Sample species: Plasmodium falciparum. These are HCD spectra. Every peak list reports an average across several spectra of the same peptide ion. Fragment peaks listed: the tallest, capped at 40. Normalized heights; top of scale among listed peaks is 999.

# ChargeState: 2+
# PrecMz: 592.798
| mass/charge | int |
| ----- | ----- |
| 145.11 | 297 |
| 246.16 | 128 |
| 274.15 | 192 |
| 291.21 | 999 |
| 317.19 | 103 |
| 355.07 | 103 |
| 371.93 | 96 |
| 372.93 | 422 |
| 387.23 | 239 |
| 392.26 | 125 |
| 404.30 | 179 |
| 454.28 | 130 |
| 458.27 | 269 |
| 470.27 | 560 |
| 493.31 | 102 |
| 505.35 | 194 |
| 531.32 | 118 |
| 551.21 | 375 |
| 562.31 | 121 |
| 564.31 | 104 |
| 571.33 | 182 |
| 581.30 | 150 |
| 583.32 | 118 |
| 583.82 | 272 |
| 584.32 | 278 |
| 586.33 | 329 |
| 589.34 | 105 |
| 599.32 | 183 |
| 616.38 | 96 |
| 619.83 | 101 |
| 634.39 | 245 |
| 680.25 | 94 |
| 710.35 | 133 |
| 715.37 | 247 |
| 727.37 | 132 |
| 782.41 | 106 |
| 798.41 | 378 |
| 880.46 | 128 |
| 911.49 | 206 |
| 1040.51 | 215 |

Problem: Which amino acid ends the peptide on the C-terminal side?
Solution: Lysine (K)

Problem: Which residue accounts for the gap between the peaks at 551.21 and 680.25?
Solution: The match is glutamate (E): gap 129.04, residue mass 129.04.

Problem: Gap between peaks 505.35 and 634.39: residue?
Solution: The match is glutamate (E): gap 129.04, residue mass 129.04.

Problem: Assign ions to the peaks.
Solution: 145.11 (intact tag), 291.21 (y1), 404.30 (y2), 505.35 (y3), 551.21 (b3), 616.38 (y4-18), 634.39 (y4), 680.25 (b4), 880.46 (y6)

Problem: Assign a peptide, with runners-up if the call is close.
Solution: [+144.1021]-C[+57.0215]MDETIK[+144.1021] - very strong

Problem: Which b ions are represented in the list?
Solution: b3 and b4.

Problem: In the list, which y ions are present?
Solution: y1, y2, y3, y4 and y6.

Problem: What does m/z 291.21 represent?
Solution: The ion y1 gives the peak at m/z 291.21; it corresponds to the last residue (K), charge 1+.